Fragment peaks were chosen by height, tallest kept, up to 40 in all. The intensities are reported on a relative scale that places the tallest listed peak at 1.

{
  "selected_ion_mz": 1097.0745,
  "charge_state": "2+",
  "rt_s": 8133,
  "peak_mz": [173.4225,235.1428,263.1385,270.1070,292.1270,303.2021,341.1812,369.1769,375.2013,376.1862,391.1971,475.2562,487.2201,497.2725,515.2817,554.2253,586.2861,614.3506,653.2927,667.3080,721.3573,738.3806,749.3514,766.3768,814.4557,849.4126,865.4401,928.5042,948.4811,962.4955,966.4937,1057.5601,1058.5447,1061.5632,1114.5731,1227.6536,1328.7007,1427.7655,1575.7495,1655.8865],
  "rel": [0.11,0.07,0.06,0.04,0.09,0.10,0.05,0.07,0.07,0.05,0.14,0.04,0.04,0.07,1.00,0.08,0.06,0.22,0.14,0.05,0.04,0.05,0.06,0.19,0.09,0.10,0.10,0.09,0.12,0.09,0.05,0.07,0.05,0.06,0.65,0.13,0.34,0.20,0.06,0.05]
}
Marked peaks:
* 303.2021 = y3
* 515.2817 = y5
* 614.3506 = y6
* 814.4557 = y8
* 928.5042 = y9
* 1057.5601 = y10
* 1114.5731 = y11
* 1227.6536 = y12
* 1328.7007 = y13
* 1427.7655 = y14
* 1655.8865 = y16
* 263.1385 = b2
* 391.1971 = b3
* 653.2927 = b5
* 766.3768 = b6
* 865.4401 = b7
* 966.4937 = b8
* 497.2725 = y5-H2O
* 749.3514 = b6-NH3
* 948.4811 = b8-H2O
* 1061.5632 = b9-H2O
* 235.1428 = a2
* 738.3806 = a6
* 270.1070 = PDG internal
* 292.1270 = YQ internal
* 369.1769 = VPDG internal
* 376.1862 = FDI internal
* 475.2562 = FDIV internal
* 554.2253 = YQFD internal
Proposed peptide: VYQFDIVTIGENSIVPDGVK
Chance of being right: 99%
Modifications: none
Theoretical neutral mass: 2192.1365 Da
Precursor mass error: -0.9 ppm
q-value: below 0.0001
From protein: Glucose-1-phosphate adenylyltransferase (glgC, A0ABV1D830)
Protein positions: 371-390

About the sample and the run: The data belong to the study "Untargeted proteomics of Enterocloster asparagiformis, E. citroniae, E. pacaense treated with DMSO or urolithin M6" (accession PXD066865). Sample details: material: cell lysate; treatment: vehicle (DMSO); time: 4 h. Protease for the digest: trypsin. Data were collected on Orbitrap Fusion.